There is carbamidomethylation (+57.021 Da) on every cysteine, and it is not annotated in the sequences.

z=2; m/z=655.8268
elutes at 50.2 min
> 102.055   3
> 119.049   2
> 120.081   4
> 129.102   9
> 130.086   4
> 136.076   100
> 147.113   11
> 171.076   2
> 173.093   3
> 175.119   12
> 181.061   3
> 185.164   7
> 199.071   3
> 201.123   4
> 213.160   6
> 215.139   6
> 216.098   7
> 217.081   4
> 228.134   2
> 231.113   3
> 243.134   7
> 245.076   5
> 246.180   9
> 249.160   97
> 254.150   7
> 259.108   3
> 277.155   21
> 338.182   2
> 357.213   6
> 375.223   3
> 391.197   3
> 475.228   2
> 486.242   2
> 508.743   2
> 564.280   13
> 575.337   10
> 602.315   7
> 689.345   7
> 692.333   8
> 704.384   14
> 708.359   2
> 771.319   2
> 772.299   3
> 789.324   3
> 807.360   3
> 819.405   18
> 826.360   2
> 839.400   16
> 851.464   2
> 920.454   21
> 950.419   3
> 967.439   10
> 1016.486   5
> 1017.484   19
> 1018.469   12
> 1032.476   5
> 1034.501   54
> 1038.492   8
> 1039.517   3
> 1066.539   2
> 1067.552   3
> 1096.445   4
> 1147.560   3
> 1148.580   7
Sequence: YLNTDESLEVK
Chance of being right: 0.99
Competing matches: none
Precursor error: -0.8 ppm | Intensity explained: 71% | Cleavages seen: 8 of 10 | Organism: Drosophila melanogaster | Order taken from the database: Y1-L2, S7-L8
Explained peaks:
| m/z | ion |
|---|---|
| 136.08 | immonium Y |
| 249.16 | a2 |
| 1034.50 | y9 |
| 277.16 | b2 |
| 920.45 | y8 |
| 1017.48 | y9-NH3 |
| 819.41 | y7 |
| 704.38 | y6 |
| 147.11 | y1 |
| 575.34 | y5 |
| 246.18 | y2 |
| 129.10 | y1-H2O |
| 216.10 | internal-NT |
| 243.13 | internal-LE |
| 215.14 | internal-LE-CO |
| 357.21 | y3-H2O |
| 245.08 | internal-DE |
| 1016.49 | y9-H2O |
| 201.12 | internal-SL |
| 130.09 | y1-NH3 |
| 217.08 | internal-TD |
| 391.20 | b3 |
| 375.22 | y3 |
| 102.06 | immonium E |
| 199.07 | internal-TD-H2O |
| 228.13 | internal-LN |
| 508.74 | y9-H2O^2 |

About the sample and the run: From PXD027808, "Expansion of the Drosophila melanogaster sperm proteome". Species of origin: Drosophila melanogaster. Sample details: strain: w1118; material: sperm from seminal vesicles; time: 7 days old; medium: cornmeal medium. The digesting enzyme was trypsin. What were the spectra measured on? Q Exactive.